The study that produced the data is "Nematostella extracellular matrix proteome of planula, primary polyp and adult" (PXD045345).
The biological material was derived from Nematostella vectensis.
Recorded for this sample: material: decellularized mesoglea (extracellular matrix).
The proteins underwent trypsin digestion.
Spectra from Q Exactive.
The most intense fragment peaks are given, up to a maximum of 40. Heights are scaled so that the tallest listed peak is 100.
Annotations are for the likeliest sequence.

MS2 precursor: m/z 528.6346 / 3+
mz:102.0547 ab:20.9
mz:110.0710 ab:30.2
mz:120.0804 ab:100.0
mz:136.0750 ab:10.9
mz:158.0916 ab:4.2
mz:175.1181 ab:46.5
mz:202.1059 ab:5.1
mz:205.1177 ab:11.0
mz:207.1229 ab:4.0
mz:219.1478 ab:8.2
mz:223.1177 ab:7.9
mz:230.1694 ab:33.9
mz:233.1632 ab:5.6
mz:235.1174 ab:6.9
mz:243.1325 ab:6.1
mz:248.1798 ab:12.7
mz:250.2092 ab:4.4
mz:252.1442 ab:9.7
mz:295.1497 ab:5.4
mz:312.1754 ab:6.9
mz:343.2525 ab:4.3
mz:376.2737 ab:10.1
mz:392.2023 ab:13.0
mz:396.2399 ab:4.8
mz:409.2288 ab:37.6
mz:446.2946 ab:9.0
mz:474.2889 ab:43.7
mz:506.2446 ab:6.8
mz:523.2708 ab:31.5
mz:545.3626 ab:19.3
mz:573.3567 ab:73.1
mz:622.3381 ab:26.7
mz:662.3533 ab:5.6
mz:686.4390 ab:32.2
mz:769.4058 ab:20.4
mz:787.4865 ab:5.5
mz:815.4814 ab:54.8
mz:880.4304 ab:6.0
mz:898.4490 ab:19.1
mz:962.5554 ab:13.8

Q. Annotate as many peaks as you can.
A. 120.0804 -> immonium F, 573.3567 -> b3, 815.4814 -> b5, 175.1181 -> y1, 474.2889 -> b2, 409.2288 -> y3, 230.1694 -> cleaved tag, 686.4390 -> b4, 523.2708 -> y4, 110.0710 -> immonium H, 622.3381 -> y5, 102.0547 -> immonium E, 769.4058 -> y6, 545.3626 -> a3, 898.4490 -> y7, 962.5554 -> b6, 392.2023 -> y3-NH3, 205.1177 -> y3++, 446.2946 -> a2, 235.1174 -> int. PH, 312.1754 -> y2, 506.2446 -> y4-NH3, 243.1325 -> int. LE, 880.4304 -> y7-H2O, 787.4865 -> a5, 295.1497 -> y2-NH3, 158.0916 -> y1-NH3, 207.1229 -> int. PH-CO

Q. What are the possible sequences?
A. {"(tmt)-PFVLEFVNPHR": "99%"}

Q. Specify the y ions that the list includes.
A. y1, y2, y3, y4, y5, y6 and y7.

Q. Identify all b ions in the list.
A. b2, b3, b4, b5 and b6.